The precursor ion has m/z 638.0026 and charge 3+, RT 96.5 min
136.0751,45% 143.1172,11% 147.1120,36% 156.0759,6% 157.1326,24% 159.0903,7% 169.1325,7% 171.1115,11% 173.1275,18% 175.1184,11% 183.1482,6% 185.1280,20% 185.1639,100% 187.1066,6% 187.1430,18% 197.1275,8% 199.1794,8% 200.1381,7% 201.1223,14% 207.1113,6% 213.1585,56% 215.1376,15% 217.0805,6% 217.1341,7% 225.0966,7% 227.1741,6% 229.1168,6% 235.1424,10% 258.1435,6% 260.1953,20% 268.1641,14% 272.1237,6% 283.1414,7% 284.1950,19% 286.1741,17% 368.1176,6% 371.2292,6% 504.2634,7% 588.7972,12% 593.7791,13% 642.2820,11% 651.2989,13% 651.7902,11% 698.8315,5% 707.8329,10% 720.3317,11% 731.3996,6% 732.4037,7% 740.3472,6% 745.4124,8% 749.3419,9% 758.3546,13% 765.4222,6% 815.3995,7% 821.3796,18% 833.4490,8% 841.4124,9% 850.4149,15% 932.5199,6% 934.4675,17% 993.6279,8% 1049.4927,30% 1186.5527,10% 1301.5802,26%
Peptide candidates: {"LVALTLN[Deamidated]HDLTSEDELK": "very high, 99%"}
Chemical formula: C83H138N20O31
Precursor error: +1.2 ppm
Matched intensity: 70%
Bonds covered: 13 of 16
Neutral mass: 1910.986 Da
Peak assignments:
ion	m/z
int. VA-CO	143.1172
y1	147.1120
int. AL-CO	157.1326
int. VA	171.1115
int. AL	185.1280
a2	185.1639
int. LT-CO	187.1430
int. LT-H2O	197.1275
int. LN[Deamidated]-CO	201.1223
b2	213.1585
int. LT	215.1376
int. SE	217.0805
int. LN[Deamidated]	229.1168
y2	260.1953
int. ALT-H2O	268.1641
b3	284.1950
int. ALT	286.1741
int. N[Deamidated]HD	368.1176
y3-H2O	371.2292
y4	504.2634
y10++	593.7791
y11-H2O++	642.2820
y11++	651.2989
y12-H2O++	698.8315
y12++	707.8329
y6	720.3317
y13++	758.3546
y7	821.3796
y15-H2O++	841.4124
y15++	850.4149
y8	934.4675
y9	1049.4927
y10	1186.5527
y11	1301.5802

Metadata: Protease used: trypsin. Acquisition details: instrument Q Exactive Plus, fragmentation HCD.